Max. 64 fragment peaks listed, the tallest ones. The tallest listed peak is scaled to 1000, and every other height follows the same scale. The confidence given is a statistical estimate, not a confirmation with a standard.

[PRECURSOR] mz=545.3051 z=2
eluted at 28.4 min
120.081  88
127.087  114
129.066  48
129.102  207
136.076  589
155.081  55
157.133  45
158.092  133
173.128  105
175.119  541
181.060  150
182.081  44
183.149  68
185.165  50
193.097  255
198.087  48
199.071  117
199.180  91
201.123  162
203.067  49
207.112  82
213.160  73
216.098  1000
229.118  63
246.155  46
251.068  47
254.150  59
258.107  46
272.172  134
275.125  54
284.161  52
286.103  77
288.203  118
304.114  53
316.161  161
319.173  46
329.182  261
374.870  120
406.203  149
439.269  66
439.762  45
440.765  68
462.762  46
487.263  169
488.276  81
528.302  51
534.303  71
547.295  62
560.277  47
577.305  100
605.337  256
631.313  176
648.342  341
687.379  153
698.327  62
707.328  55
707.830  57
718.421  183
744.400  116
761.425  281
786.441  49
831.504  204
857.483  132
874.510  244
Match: SQLIAK(+43.01)SGSR [strong]
Chemical formula: C44H80N16O16 | Calculated mass: 1088.5938 Da | Matched intensity: 45% | Protein: Dynein (PTSG_10104, F2UPH9) | Protein's organism: Salpingoeca rosetta | Neutral mass: 1088.596 Da | Residues whose order the peaks leave open: S1-Q2, G8-S9
Fragment annotation: y1-NH3 at 158.092, y1 at 175.119, b2-H2O at 198.087, b2-NH3 at 199.071, b2 at 216.098, y6-NH3++ at 316.161, y3 at 319.173, b3 at 329.182, y4 at 406.203, y5-NH3 at 560.277, y5 at 577.305, y6-NH3 at 631.313, y6 at 648.342, y7-NH3 at 744.400, y7 at 761.425, y8-NH3 at 857.483, y8 at 874.510

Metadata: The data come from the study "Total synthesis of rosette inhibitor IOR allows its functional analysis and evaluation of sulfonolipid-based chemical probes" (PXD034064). Enzyme used for proteolysis: trypsin.